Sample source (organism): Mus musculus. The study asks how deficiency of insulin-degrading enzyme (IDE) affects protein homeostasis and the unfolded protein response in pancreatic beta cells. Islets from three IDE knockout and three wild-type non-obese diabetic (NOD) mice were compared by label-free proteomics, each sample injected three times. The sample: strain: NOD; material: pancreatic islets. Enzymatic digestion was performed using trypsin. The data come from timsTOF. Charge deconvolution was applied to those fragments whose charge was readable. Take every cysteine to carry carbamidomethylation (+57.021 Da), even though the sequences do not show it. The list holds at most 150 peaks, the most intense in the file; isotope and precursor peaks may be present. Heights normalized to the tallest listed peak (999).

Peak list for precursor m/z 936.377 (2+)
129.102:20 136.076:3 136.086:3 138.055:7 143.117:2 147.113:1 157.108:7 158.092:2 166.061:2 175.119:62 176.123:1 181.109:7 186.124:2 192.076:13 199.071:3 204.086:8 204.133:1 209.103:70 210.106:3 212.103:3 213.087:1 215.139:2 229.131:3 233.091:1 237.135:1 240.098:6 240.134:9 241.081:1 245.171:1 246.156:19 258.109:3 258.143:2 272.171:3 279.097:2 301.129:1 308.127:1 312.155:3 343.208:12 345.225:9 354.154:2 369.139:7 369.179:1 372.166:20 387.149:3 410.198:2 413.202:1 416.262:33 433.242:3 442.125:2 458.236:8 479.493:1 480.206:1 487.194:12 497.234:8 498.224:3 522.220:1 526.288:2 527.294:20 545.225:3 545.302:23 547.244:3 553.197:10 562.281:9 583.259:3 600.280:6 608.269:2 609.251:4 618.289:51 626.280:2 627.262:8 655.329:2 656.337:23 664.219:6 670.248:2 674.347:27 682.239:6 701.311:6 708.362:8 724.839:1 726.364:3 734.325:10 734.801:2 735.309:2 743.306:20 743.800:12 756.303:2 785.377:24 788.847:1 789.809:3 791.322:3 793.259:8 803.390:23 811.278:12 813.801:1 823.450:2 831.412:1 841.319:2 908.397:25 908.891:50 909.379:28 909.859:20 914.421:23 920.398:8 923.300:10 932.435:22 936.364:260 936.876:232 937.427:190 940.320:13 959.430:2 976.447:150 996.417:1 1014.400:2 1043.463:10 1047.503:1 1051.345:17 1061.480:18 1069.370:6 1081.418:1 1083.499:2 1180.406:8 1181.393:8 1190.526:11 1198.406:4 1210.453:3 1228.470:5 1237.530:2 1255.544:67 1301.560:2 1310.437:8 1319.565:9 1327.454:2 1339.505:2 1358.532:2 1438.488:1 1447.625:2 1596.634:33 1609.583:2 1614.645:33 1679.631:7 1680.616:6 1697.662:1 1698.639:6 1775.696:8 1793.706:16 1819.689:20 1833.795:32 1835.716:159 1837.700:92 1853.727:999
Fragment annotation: y1+ = 175.119 | y2+ = 246.156 | y3+ = 345.225 | y4+ = 416.262 | y5+ = 545.302 | y6+ = 674.347 | y7+ = 803.390 | y8+ = 932.435 | y9+ = 1061.480 | y10+ = 1190.526 | y11+ = 1319.565 | y13+ = 1614.645 | b2+ = 258.109 | b4+ = 553.197 | b5+ = 682.239 | b6+ = 811.278 | b7+ = 940.320 | b8+ = 1069.370 | b9+ = 1198.406 | b10+ = 1327.454 | b13++ = 813.801 | y1-H2O+ = 157.108 | y1-NH3+ = 158.092 | y2-NH3+ = 229.131 | y5-H2O+ = 527.294 | y6-H2O+ = 656.337 | y7-H2O+ = 785.377 | y8-H2O+ = 914.421 | y9-H2O+ = 1043.463 | y11-H2O+ = 1301.560 | y13-H2O+ = 1596.634 | b2-H2O+ = 240.098 | b2-NH3+ = 241.081 | b7-NH3+ = 923.300 | b8-H2O+ = 1051.345 | b9-H2O+ = 1180.406 | b11-H2O+ = 1438.488 | b13-NH3+ = 1609.583 | b14-H2O+ = 1679.631 | y1+ 13C = 176.123
Leading candidate: QEEKEEEEEEEAVAR + a calcium ion in place of two protons (+37.947 Da) (site open)
Probability: 0.90
Measured neutral mass: 1870.739 Da